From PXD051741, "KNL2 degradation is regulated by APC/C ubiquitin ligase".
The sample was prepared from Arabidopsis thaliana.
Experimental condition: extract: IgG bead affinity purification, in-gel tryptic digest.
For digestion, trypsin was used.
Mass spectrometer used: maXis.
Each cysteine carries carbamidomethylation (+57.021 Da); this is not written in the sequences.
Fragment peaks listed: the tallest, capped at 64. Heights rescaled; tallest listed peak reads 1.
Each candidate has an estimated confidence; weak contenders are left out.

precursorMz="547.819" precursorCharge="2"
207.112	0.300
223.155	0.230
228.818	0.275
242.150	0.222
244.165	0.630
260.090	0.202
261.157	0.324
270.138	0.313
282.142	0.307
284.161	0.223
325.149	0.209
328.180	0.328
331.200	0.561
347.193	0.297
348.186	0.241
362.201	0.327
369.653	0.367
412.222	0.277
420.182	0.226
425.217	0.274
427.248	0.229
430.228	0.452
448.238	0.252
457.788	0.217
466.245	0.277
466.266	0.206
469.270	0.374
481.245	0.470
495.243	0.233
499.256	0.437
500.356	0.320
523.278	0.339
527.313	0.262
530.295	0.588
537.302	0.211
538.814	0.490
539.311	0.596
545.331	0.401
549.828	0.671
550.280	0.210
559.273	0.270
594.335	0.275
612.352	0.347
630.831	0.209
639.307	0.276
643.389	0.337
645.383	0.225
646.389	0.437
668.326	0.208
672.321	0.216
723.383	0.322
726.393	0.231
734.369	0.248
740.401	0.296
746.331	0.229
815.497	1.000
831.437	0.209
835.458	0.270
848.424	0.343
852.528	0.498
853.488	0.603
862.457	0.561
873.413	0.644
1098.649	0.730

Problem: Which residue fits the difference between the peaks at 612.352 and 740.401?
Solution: The two peaks differ by 128.049; this matches glutamine (Q), residue mass 128.059.

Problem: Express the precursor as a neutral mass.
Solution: Computed: 1093.623 Da. Method: (m/z − 1.00728) × 2.

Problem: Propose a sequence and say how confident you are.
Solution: QILQIHTNK (prob. 99%)

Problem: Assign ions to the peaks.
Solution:
* 242.150 = b_2
* 261.157 = y_2
* 362.201 = y_3
* 427.248 = y_7++
* 466.245 = b_8-NH3++
* 466.266 = b_4-NH3
* 481.245 = y_4-H2O
* 499.256 = y_4
* 538.814 = parent-H2O++
* 539.311 = parent-NH3++
* 594.335 = y_5-H2O
* 612.352 = y_5
* 723.383 = y_6-NH3
* 740.401 = y_6
* 853.488 = y_7

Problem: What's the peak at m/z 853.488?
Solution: m/z 853.488 is assigned as y_7, that is, the last 7 residues (LQIHTNK), charge 1+.

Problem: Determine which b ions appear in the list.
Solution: b2.

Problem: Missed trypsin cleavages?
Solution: No missed sites.

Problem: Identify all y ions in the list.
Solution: y2, y3, y4, y5, y6 and y7.